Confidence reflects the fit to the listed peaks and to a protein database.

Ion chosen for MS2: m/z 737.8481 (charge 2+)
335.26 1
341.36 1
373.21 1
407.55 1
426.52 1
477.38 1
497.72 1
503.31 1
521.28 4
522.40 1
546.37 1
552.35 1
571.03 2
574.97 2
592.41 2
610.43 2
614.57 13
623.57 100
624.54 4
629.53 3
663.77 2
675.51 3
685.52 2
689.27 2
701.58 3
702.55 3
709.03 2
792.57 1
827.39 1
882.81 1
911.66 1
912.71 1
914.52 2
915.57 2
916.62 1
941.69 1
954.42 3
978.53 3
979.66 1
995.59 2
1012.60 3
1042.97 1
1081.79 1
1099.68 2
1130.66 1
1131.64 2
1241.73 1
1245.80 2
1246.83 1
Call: [Carbamidomethyl]-GDPGLGERDWTSK
Assignment confidence: 40%
Next best: GD[Carbamidomethyl]PGLGERDWTSK, 30%; anything else, 30%
Neutral mass: 1473.682 Da
Annotated peaks, taking the likeliest candidate: 521.28 -> y4; 522.40 -> y4 isotope; 614.57 -> y11-18^2; 623.57 -> y11^2; 954.42 -> b9; 978.53 -> y8; 979.66 -> y8 isotope

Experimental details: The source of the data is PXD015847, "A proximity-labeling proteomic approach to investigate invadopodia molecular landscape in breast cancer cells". Organism of origin: Homo sapiens. Protein cleavage by trypsin. Instrument for these spectra: LTQ Orbitrap Velos. Low-resolution MS/MS; allow 0.5 m/z on fragment masses.